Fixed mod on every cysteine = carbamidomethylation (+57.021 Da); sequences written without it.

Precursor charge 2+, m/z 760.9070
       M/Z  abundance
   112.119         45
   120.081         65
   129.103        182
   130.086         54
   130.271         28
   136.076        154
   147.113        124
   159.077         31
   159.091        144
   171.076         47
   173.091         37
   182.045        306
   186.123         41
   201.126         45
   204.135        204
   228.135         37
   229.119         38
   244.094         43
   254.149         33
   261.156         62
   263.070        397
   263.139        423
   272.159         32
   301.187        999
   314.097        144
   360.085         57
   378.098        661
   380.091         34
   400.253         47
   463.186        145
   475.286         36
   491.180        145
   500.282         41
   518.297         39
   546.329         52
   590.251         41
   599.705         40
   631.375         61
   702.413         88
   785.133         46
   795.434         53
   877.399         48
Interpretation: DM(+15.99)DIVFLSALVPGK 99%
Modifications: oxidation on M2
Chemical formula: C69H113N15O21S
Calculated monoisotopic mass: 1519.7956 Da
Share of listed intensity explained: 64%
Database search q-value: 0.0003
Residues whose order the peaks leave open: D1-M2, F6-L10
Explained peaks:
- imm. F, 120.081
- y1-H2O, 129.103
- y1-NH3, 130.086
- y1, 147.113
- y2-H2O, 186.123
- internal LS, 201.126
- y2, 204.135
- internal DI, 229.119
- internal VPG, 254.149
- b2, 263.070
- y3, 301.187
- b3-CH4SO, 314.097
- b3-H2O, 360.085
- b3, 378.098
- y4, 400.253
- a4, 463.186
- b4, 491.180
- b5, 590.251
Probably mixed in: SAIDCMASWIGDGTIGVALTNK, 3+, precursor 760.71. Ions: b2 159.077, y2 261.156, b3 272.159, y4 475.286, y5 546.329, y7 702.413

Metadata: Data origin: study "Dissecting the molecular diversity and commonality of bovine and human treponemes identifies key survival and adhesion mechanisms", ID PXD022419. Sample conditions: organism: Treponema pedis; material: cell pellet. Peptides were produced with trypsin as the protease. Acquired on Q Exactive.